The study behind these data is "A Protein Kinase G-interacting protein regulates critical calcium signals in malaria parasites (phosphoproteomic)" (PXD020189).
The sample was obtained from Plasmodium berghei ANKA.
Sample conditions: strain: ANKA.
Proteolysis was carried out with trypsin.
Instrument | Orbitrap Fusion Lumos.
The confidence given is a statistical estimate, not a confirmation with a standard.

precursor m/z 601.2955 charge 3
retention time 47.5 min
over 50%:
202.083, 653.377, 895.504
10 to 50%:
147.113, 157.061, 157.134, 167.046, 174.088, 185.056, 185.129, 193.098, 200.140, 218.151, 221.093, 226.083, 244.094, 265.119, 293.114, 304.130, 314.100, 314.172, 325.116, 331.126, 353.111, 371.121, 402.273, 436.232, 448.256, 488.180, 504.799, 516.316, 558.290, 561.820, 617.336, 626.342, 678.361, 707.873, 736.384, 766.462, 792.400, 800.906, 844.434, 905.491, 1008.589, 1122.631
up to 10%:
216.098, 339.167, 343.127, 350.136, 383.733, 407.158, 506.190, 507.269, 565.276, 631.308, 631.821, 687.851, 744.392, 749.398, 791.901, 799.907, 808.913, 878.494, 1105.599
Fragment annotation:
147.11	y1
218.15	y2
402.27	y4
516.32	y5
653.38	y6
766.46	y7
383.73	y7++
895.50	y8
448.26	y8++
1008.59	y9
504.80	y9++
1122.63	y10
561.82	y10++
626.34	y11++
707.87	y12++
736.38	y13++
800.91	y14++
202.08	b2
331.13	b3
200.14	y2-H2O
1105.60	y10-NH3
617.34	y11-H2O++
791.90	y14-H2O++
792.40	y14-NH3++
185.06	b2-NH3
314.10	b3-NH3
371.12	b4-NH3
174.09	a2
157.13	int AL-CO
185.13	int AL
193.10	int GY-CO
216.10	int NE-CO
221.09	int GY
226.08	int NE-H2O
244.09	int NE
265.12	int YE-CO
293.11	int YE
350.14	int EGY
407.16	int YEN
436.23	int LHNA
Peptide call: SNEGYENIELHNALAK (secure, 99%)
Monoisotopic mass: 1800.8642 Da; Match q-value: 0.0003; Protein: Clathrin heavy chain (PBANKA_1434700, A0A509ARS1); Residues: 1065-1080; Taxon: Plasmodium berghei; Stretches of unproven order: S1-N2, A13-L14